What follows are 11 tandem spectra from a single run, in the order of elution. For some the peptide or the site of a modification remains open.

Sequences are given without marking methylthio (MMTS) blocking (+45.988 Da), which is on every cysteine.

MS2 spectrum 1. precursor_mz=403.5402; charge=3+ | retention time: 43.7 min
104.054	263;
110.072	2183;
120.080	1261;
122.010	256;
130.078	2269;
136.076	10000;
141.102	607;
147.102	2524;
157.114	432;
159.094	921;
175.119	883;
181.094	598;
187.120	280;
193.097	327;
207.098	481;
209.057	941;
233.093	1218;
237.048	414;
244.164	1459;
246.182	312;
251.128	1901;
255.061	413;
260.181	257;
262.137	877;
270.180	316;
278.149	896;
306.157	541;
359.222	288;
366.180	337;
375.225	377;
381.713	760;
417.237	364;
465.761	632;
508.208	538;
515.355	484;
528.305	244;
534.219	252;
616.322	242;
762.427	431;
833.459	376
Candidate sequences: {"YDPAHLHLDK": "low, 60%"}
Fragment annotation:
y2 262.137
y3 375.225
y6 762.427
y6 2+ 381.713
y7 833.459
y7 2+ 417.237
y8 2+ 465.761
PAH internal 306.157
HLD internal 366.180
immonium H 110.072
immonium Y 136.076

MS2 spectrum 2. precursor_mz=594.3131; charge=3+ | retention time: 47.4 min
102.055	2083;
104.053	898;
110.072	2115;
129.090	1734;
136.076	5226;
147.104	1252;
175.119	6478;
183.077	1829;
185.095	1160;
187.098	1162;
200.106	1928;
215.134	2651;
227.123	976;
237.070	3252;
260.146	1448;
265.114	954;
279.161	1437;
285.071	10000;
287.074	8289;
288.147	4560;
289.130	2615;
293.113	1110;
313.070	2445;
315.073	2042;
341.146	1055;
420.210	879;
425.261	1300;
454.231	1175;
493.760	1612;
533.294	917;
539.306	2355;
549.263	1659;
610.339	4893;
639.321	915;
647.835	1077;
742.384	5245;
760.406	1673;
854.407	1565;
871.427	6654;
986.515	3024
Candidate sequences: {"ELEILHTDRDERPR via the M+2 peak": "low, 40%"}
Fragment annotation:
y1 175.119
y4 2+ 279.161
y10 2+ 647.835
y4-H2O 539.306
y10-NH3 2+ 639.321
a1 102.055
immonium H 110.072

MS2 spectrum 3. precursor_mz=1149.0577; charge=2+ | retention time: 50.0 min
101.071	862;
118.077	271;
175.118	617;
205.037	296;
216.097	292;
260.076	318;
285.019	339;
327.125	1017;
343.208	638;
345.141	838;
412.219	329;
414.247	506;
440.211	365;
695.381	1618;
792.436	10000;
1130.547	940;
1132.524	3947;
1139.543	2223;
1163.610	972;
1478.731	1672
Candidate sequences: {"ESQISDSASEVENKPPPSAPAR via the M+1 peak": "high, 90%"}
Explained intensity: 77%
Fragment annotation:
y1 175.118
y3 343.208
y4 414.247
y7 695.381
y8 792.436
y11 1163.610
y14 1478.731
b3 345.141
b3-H2O 327.125
b4-H2O 440.211
precursor-H2O 2+ 1139.543
SQ internal 216.097
immonium Q 101.071

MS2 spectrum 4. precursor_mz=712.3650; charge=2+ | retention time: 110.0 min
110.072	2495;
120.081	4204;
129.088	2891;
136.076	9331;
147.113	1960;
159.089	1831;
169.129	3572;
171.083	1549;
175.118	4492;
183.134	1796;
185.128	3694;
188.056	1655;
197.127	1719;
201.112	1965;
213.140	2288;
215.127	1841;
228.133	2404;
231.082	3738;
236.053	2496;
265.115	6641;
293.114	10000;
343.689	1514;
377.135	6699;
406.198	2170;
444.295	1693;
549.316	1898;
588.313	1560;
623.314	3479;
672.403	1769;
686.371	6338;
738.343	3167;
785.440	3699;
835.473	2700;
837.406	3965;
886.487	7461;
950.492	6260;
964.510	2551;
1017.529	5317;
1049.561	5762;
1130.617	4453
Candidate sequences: {"YELMTVHNLFR via the M+1 peak": "very high, 99%"}
Explained intensity: 50%
Fragment annotation:
y1 175.118
y4 549.316
y5 686.371
y5 2+ 343.689
y6 785.440
y7 886.487
y8 1017.529
y9 1130.617
b2 293.114
b3 406.198
a2 265.115
NL internal 228.133
immonium H 110.072
immonium F 120.081
immonium Y 136.076

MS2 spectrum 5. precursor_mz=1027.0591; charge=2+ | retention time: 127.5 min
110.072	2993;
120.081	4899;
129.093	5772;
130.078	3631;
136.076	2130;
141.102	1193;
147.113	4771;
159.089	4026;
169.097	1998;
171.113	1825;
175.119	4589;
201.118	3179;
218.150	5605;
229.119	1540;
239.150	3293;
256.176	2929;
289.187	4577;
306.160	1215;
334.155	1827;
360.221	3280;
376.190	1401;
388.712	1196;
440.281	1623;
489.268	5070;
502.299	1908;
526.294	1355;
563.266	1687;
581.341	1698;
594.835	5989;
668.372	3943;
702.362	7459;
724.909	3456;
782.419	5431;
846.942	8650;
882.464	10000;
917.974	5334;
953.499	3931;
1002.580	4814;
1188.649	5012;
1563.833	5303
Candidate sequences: {"VRPHTGQLLWFLDEAAAK via the M+1 peak": "very high, 99%"}
Explained intensity: 72%
Fragment annotation:
y1 147.113
y2 218.150
y3 289.187
y4 360.221
y5 489.268
b2 256.176
b9 1002.580
b10 1188.649
b10 2+ 594.835
b11 2+ 668.372
b12 2+ 724.909
b13 1563.833
b13 2+ 782.419
b14 2+ 846.942
b15 2+ 882.464
b16 2+ 917.974
b17 2+ 953.499
b2-NH3 239.150
LD internal 229.119
WF-CO internal 306.160
WF internal 334.155
immonium H 110.072
immonium F 120.081
immonium W 159.089

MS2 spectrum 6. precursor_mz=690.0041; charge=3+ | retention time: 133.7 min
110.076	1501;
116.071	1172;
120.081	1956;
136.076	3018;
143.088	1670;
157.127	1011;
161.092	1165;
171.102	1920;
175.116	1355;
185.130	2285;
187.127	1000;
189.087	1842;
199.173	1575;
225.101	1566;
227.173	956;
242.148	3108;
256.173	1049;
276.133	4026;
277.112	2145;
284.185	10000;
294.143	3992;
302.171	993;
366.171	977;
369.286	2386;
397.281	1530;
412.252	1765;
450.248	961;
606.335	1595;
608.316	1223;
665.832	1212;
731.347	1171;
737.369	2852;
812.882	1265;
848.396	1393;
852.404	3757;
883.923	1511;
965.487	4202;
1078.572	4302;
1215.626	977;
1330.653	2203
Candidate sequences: {"STIAAYMN[+0.9840]HLIDMGVAGFR": "very high, 99%"}
Explained intensity: 52%
Fragment annotation:
y1 175.116
y4 450.248
y6 606.335
y7 737.369
y8 852.404
y9 965.487
y10 1078.572
y11 1215.626
y11 2+ 608.316
y12 1330.653
y12 2+ 665.832
y13 2+ 731.347
y14 2+ 812.882
y15 2+ 848.396
y16 2+ 883.923
b2 189.087
b3 302.171
a2 161.092
LI internal 227.173
AGF internal 276.133
immonium F 120.081
immonium Y 136.076

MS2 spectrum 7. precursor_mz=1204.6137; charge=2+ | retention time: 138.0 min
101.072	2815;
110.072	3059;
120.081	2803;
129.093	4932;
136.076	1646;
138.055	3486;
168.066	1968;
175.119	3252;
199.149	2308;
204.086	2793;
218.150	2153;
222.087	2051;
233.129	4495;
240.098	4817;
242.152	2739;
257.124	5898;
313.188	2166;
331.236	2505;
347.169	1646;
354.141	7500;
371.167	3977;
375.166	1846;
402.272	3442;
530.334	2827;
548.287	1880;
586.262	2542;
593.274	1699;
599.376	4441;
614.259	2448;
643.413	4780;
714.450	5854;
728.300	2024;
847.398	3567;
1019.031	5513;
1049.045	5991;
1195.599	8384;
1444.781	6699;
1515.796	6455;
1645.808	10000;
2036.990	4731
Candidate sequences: {"QQNPYGGFASTQDTVVALQALAK via the M+1 peak": "high, 90%"}
Explained intensity: 55%
Fragment annotation:
y2 218.150
y3 331.236
y4 402.272
y5 530.334
y6 643.413
y7 714.450
y14 1444.781
y20 2+ 1019.031
b2 257.124
b3 371.167
b2-NH3 240.098
b3-NH3 354.141
b5-NH3 614.259
b7-NH3 728.300
a1 101.072
precursor-NH3 2+ 1195.599
LQ internal 242.152
ALQ internal 313.188
NPY internal 375.166
PYGGFA internal 593.274
immonium F 120.081
immonium Y 136.076

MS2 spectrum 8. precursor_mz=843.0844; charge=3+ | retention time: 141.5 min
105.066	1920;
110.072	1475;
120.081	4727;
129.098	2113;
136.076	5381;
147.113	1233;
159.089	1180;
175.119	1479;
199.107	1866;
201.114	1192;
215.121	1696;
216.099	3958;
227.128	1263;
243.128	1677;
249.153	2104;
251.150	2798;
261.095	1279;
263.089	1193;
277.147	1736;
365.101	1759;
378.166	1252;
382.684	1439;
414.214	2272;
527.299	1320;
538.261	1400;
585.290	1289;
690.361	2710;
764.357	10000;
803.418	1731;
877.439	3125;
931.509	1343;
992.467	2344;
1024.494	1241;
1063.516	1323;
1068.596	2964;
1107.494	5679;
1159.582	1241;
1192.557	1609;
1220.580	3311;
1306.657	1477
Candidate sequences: {"IHYLYLQNNFIDDLPEESFR via the M+1 peak": "very high, 99%"}
Explained intensity: 59%
Fragment annotation:
y1 175.119
y4 538.261
y6 764.357
y6 2+ 382.684
y7 877.439
y8 992.467
y9 1107.494
y10 1220.580
b2 251.150
b3 414.214
b4 527.299
b5 690.361
b7 931.509
b9 1159.582
b10 1306.657
immonium H 110.072
immonium F 120.081
immonium Y 136.076

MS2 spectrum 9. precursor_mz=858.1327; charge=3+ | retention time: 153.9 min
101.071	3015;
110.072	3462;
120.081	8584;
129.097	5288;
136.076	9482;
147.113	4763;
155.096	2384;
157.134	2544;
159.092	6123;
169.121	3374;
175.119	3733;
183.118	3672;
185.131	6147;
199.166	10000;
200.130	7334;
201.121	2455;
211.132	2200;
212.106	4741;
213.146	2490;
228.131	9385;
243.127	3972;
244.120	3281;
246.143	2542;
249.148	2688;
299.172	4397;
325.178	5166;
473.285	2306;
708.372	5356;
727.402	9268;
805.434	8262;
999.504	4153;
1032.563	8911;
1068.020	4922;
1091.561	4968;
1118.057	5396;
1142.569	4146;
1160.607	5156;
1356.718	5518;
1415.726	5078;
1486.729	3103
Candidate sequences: {"LASAFTATAINGPPVQGGLPVFTWR via the M+1 peak": "high, 85%", "LASAFTATAIN[+0.9840]GPPVQGGLPVFTWR": "very low, 5%"}
A deamidated peptide is hard to tell from a heavier isotope of the unmodified one.
Explained intensity: 39%
Fragment annotation (top candidate):
y1 175.119
y5 708.372
y6 805.434
y9 1032.563
y10 1160.607
y12 1356.718
y13 2+ 727.402
b2 185.131
a2 157.134
AIN internal 299.172
immonium Q 101.071
immonium F 120.081
immonium W 159.092

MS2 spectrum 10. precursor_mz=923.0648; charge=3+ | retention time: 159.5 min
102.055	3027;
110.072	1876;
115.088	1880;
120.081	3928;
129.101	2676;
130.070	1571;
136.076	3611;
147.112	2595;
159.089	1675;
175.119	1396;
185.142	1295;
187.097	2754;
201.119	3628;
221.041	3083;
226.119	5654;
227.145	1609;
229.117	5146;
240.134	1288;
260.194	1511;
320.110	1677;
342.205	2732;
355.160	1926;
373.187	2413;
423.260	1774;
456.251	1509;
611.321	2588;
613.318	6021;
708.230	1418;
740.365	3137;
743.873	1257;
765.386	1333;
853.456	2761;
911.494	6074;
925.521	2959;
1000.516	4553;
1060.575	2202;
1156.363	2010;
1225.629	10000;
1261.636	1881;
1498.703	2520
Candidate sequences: {"ACVEN[+0.9840]GASCIDISGEPQFLEGMYLK": "high, 90%"}
Explained intensity: 63%
Fragment annotation:
y1 147.112
y2 260.194
y3 423.260
y5 611.321
y6 740.365
y7 853.456
y8 1000.516
y10 1225.629
y10 2+ 613.318
b2 221.041
b3 320.110
y1-H2O 129.101
PQ internal 226.119
VE internal 229.117
IDI internal 342.205
EPQ internal 355.160
PQF internal 373.187
immonium E 102.055
immonium F 120.081
immonium Y 136.076

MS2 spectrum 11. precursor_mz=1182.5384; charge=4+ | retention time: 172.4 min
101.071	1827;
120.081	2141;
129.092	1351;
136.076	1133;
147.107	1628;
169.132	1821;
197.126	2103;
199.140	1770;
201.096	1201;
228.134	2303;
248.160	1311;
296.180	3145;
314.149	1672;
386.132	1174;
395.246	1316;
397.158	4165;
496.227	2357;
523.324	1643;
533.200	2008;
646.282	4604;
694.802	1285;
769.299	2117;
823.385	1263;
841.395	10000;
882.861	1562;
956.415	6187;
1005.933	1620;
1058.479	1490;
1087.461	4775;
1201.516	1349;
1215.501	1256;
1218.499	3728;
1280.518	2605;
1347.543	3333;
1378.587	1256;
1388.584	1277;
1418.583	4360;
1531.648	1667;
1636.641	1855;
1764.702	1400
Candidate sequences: {"VCHFLPESVSDQCVQFVEQYEPVVVQLLAEMMDPTFVCTK via the M+1 peak": "very high, 98%"}
Explained intensity: 80%
Fragment annotation:
y2 248.160
y3 397.158
y4 496.227
y7 841.395
y8 956.415
y9 1087.461
y10 1218.499
y11 1347.543
y12 1418.583
y13 1531.648
b3 386.132
b4 533.200
b5 646.282
b9 1058.479
b12 1388.584
b12 2+ 694.802
b13 2+ 769.299
b15 1764.702
b15 2+ 882.861
b17 2+ 1005.933
b23 2+ 1378.587
y7-H2O 823.385
PV-CO internal 169.132
PV internal 197.126
VQ internal 228.134
PVVVQ internal 523.324
immonium Q 101.071
immonium F 120.081
immonium Y 136.076

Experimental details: The sample material stems from Gallus gallus. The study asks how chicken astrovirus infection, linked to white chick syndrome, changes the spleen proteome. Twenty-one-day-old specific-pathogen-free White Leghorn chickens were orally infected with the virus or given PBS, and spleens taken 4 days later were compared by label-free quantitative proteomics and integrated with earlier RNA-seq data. Conditions of this sample: strain: specific-pathogen-free White Leghorn; material: spleen; time: 4 days post-infection. Proteins were proteolysed with trypsin. Acquisition instrument: Q Exactive.